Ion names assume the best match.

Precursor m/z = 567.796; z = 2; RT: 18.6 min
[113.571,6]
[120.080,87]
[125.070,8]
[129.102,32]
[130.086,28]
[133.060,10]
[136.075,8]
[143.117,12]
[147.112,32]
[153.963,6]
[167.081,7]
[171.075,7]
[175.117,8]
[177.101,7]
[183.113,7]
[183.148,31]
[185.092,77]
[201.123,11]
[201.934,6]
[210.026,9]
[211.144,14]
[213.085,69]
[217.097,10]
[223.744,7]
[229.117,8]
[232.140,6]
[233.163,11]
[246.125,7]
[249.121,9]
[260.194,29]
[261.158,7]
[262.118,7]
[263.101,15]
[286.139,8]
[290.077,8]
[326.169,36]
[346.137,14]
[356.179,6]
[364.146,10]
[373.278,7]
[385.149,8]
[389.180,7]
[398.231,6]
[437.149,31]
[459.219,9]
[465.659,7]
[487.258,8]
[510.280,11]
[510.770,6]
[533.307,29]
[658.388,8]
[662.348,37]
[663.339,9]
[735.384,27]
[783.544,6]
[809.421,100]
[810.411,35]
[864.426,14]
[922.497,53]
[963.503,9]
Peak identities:
120.080 → imm(F)
129.102 → y1-H2O
130.086 → y1-NH3
147.112 → y1
183.148 → int(PL-CO)
185.092 → a2
211.144 → int(PL)
213.085 → b2
233.163 → int(LF-CO)
260.194 → y2
261.158 → int(LF)
290.077 → int(EC(cam))
326.169 → b3
373.278 → y3
510.280 → y8^2
533.307 → y4
662.348 → y5
809.421 → y6
922.497 → y7
Interpretation: DPLFEC(cam)ILK
Match probability: 0.99
Next best: none
Share of listed intensity explained: 63%; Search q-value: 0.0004; Protein: DOCK family protein (zizB, Q54CA8); Residues: 470-478; Taxon: Dictyostelium discoideum

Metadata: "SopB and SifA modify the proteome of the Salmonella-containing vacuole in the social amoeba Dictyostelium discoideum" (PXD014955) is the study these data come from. Species in the dataset: Dictyostelium discoideum and Salmonella enterica subsp. enterica serovar Typhimurium str. 14028S. Recorded for this sample: fraction: gel slice 3. Digested with trypsin. Which instrument and fragmentation? Q Exactive and HCD.